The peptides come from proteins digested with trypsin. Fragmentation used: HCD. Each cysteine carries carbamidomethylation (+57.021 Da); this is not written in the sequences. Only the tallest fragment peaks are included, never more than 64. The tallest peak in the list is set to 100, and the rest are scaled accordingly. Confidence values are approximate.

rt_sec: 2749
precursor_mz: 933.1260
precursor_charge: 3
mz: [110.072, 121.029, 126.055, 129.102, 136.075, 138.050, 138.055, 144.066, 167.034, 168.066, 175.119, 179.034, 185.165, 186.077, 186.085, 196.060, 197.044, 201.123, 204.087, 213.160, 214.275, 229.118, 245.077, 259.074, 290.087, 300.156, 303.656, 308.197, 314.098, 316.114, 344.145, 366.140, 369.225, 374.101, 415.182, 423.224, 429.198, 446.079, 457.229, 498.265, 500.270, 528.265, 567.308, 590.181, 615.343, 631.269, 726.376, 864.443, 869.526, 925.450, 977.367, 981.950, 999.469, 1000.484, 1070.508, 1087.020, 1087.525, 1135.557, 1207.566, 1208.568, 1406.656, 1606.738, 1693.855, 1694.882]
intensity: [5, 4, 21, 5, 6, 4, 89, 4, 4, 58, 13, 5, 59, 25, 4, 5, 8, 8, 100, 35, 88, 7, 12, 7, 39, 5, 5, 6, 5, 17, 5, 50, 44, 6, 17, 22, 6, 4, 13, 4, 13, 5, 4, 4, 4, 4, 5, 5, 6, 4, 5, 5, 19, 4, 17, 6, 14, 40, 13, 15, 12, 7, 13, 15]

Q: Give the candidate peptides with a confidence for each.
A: IVEDAPPIDLQAEAQHASGEVEEPPR
How sure: 99%

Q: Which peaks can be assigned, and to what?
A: {"y1 +R": 175.119, "y3 +PP": 369.225, "y4 +E": 498.265, "y6 +VE": 726.376, "y9 +SGE": 999.469, "y10 +A": 1070.508, "y11 +H": 1207.566, "y13 +AQ": 1406.656, "y15 +AE": 1606.738, "y18 2+ +DLQ": 981.950, "y20 2+ +PI": 1087.020, "y21 2+ +P": 1135.557, "b2 +IV": 213.160, "b4 +ED": 457.229, "b5 +A": 528.265, "b16 2+": 864.443, "a2": 185.165, "a5": 500.270, "internal-PPI": 308.197, "internal-EDA": 316.114, "internal-VED": 344.145, "internal-VEDA": 415.182, "internal-PPID": 423.224, "internal-PIDLQ": 567.308, "Imm-H": 110.072, "y20 2+ iso1": 1087.525, "y11 iso1": 1208.568}

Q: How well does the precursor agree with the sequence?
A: The deviation from the calculated m/z of 933.1261 is -0.2 ppm.

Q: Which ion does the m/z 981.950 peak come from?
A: The peak at m/z 981.950 belongs to y18 2+, i.e. the last 18 residues (DLQAEAQHASGEVEEPPR), charge 2+.

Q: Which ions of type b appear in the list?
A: b2, b4, b5 and b16.